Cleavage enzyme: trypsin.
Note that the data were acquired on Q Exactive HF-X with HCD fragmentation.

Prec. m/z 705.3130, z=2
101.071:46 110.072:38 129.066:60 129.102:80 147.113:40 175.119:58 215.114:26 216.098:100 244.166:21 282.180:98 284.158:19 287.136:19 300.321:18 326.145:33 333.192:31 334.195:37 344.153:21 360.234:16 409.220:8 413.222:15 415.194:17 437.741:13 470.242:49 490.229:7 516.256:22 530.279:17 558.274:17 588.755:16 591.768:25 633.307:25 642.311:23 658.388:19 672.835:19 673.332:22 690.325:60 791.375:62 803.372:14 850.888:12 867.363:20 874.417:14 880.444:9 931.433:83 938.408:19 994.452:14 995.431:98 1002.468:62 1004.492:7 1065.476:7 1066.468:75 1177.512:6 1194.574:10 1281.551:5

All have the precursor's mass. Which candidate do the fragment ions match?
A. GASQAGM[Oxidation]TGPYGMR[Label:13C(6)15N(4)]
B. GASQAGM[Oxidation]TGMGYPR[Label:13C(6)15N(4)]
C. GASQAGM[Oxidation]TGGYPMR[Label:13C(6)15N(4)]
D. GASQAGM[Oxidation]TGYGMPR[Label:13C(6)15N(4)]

The answer is D. Matching b and y ions: 11 for A, 12 for B, 12 for C and 14 for D.

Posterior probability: 99%
Peak labels:
| m/z | ion |
|---|---|
| 282.180 | y2 |
| 413.222 | y3 |
| 470.242 | y4 |
| 633.307 | y5 |
| 690.325 | y6 |
| 791.375 | y7 |
| 938.408 | y8 |
| 995.431 | y9 |
| 1066.468 | y10 |
| 1281.551 | y12 |
| 129.066 | b2 |
| 216.098 | b3 |
| 344.153 | b4 |
| 415.194 | b5 |
| 874.417 | y8-CH4SO |
| 931.433 | y9-CH4SO |
| 1002.468 | y10-CH4SO |
| 326.145 | b4-H2O |
| 101.071 | a2 |
| 287.136 | int ASQ |